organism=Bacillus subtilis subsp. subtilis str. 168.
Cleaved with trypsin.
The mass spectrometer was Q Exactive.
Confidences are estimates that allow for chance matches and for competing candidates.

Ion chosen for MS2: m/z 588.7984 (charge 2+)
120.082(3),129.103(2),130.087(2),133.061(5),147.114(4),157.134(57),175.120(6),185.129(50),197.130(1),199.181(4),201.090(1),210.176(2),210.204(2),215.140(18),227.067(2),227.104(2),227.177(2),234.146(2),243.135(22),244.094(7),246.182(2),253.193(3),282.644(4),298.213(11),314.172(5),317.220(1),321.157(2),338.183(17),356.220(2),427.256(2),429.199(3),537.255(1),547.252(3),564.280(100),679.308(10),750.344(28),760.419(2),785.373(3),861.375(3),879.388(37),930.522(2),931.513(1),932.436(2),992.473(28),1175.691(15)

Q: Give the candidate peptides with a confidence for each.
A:
- ALLEADPEYR	confident

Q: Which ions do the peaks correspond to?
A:
- y(1), 175.120
- y(2), 338.183
- y(4), 564.280
- y(5), 679.308
- y(6), 750.344
- y(7), 879.388
- y(8), 992.473
- b(2), 185.129
- b(3), 298.213
- b(4), 427.256
- y(2)-NH3, 321.157
- y(4)-NH3, 547.252
- y(7)-H2O, 861.375
- a(2), 157.134
- internal LL-CO, 199.181
- internal EA, 201.090
- internal LE-CO, 215.140
- internal PE, 227.104
- internal LL, 227.177
- internal LE, 243.135
- internal LEA, 314.172
- internal LLE, 356.220
- internal LEAD, 429.199

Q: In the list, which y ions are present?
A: y1, y2, y4, y5, y6, y7 and y8.

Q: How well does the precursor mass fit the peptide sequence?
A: Theoretical m/z = 588.7984, thus error = 0.0 ppm.